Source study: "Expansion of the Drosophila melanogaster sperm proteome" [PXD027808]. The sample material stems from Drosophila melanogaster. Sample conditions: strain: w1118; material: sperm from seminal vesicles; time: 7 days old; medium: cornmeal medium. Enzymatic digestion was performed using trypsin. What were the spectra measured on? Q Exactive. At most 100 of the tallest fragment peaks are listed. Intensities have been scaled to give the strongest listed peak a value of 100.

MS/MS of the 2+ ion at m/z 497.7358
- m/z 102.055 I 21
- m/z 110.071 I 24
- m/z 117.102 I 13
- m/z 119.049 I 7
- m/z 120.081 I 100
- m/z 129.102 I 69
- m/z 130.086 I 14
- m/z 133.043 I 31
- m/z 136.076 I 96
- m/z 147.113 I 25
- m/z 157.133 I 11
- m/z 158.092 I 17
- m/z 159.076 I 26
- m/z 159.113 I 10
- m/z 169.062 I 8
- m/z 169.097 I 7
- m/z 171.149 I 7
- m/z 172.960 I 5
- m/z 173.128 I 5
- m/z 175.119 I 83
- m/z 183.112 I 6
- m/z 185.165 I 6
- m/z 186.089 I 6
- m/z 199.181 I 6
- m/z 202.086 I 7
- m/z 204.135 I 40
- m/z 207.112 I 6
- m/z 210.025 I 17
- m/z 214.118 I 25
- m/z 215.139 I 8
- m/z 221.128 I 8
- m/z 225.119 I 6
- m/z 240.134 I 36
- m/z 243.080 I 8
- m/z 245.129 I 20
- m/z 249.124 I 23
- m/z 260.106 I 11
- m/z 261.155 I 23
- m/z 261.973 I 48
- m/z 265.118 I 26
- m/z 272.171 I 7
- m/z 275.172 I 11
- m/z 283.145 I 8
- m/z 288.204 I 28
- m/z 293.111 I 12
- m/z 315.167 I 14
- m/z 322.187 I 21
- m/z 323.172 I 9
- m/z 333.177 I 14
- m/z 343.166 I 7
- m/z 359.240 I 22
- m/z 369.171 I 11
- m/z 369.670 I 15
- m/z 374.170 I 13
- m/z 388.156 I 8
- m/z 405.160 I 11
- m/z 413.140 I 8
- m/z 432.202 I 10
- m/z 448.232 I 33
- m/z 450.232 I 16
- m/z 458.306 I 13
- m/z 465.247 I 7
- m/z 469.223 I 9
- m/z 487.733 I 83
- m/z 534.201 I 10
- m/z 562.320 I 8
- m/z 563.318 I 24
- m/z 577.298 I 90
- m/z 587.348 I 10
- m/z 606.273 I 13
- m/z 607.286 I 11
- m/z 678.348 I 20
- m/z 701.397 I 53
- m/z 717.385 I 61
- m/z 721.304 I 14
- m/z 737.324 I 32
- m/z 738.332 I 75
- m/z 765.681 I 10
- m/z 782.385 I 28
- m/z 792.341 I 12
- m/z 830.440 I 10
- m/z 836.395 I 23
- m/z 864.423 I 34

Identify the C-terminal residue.
K = lysine.

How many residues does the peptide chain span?
A total of 9 residues.

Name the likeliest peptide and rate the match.
ASVC(cam)PFEGK (confident)

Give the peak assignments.
102.055 (E immonium), 120.081 (F immonium), 129.102 (y1-H2O), 130.086 (y1-NH3), 133.043 (C(cam) immonium), 147.113 (y1), 159.076 (b2), 204.135 (y2), 240.134 (b3-H2O), 315.167 (y3-H2O), 333.177 (y3), 369.171 (y6^2+), 374.170 (internal PFE), 405.160 (internal C(cam)PF), 534.201 (internal C(cam)PFE), 577.298 (y5), 737.324 (y6), 836.395 (y7)
Likely also present: YENEVALR [z=2] - 175.119 (y1), 288.204 (y2), 293.111 (b2), 359.240 (y3), 458.306 (y4), 587.348 (y5), 701.397 (y6), 830.440 (y7)